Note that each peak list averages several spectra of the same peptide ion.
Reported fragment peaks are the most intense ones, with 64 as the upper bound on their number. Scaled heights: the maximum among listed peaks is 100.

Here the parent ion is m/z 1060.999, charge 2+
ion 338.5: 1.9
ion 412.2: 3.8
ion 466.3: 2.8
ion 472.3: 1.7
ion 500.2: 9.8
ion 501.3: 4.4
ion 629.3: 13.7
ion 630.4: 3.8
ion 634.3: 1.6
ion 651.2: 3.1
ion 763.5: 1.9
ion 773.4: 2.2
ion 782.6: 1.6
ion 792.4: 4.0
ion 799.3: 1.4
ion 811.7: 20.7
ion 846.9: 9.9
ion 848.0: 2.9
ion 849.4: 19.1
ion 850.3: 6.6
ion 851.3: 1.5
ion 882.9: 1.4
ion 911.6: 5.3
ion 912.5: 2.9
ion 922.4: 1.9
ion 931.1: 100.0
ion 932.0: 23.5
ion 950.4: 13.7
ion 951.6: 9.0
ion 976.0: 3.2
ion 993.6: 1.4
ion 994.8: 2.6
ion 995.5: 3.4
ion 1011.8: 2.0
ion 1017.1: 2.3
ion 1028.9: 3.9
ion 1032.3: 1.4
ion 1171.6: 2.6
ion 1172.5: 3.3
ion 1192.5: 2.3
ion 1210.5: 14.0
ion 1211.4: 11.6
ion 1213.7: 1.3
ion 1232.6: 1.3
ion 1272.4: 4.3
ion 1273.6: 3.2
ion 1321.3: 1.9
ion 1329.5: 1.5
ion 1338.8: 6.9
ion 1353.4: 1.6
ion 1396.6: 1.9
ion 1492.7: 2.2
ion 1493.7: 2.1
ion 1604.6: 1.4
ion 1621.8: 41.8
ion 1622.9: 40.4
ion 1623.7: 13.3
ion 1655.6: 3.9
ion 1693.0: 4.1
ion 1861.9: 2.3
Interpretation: MEPAAPWQFLTGYYQYR
Probability: 99%
Modifications: none; Matched intensity: 80%; Backbone bonds with an ion: 11 of 16; Protein match: Phosphoethanolamine transferase EptC (eptC, P0CB39); Residues: 190-206; Species: Escherichia coli; Order not fixed by the main ion series: P3-A4, P6-W7, F9-L10, Q15-R17
Fragment assignments:
466.3: y3
629.3: y4
792.4: y5
849.4: y6
950.4: y7
1210.5: y9
1338.8: y10
1621.8: y12
811.7: y12++
1693.0: y13
846.9: y13++
931.1: y15++
995.5: y16++
500.2: b5
911.6: b8
1171.6: b10
1272.4: b11
1492.7: b13
1655.6: b14
1192.5: y9-H2O
412.2: b4-NH3
501.3: b5 13C
630.4: y4 13C
850.3: y6 13C
912.5: b8 13C
951.6: y7 13C
1211.4: y9 13C
1273.6: b11 13C
1493.7: b13 13C
1622.9: y12 13C

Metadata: Material from Escherichia coli was analysed. Frag. method: CID. Fragment masses are of low resolution, good to about 0.5 m/z.